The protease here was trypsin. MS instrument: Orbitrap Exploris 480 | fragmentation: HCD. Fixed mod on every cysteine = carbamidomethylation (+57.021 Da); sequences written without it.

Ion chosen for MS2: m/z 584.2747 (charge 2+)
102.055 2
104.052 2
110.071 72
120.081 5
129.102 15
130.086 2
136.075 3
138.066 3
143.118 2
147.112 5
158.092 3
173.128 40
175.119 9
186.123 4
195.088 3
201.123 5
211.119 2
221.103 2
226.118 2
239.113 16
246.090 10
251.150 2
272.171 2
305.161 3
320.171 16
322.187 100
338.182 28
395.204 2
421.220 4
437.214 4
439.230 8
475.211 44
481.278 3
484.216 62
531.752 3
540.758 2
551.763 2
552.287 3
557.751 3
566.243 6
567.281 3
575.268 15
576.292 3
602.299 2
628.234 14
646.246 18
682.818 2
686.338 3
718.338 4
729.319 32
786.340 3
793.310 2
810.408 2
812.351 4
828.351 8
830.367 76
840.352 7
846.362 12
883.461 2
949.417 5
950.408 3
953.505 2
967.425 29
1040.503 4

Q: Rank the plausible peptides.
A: SIHTYEDFR (confident, 99%)

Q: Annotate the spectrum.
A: Imm-E = 102.055, Imm-H = 110.071, Imm-F = 120.081, Imm-Y = 136.075, y1-NH3 = 158.092, a2 = 173.128, y1 = 175.119, b2 = 201.123, HT-CO internal = 211.119, HT-H2O internal = 221.103, HT internal = 239.113, IH internal = 251.150, y2-NH3 = 305.161, b3-H2O = 320.171, y2 = 322.187, b3 = 338.182, b4-H2O = 421.220, y3 = 437.214, b4 = 439.230, y7-H2O 2+ = 475.211, y7 2+ = 484.216, y8-H2O 2+ = 531.752, y8 2+ = 540.758, p-H2O 2+ = 575.268, y5 = 729.319, y6-H2O = 812.351, b7-H2O = 828.351, y6 = 830.367, b7 = 846.362, y7-H2O = 949.417, y7 = 967.425

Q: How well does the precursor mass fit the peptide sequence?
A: The deviation from the calculated m/z of 584.2751 is -0.7 ppm.

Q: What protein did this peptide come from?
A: GH3 auxin-responsive promoter (BILFYP9_04056, A0A6N2X0M7, Bacteroides intestinalis), residues 54 to 62 (other genes whose proteins hold it: 5).

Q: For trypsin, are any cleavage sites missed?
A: Count: 0.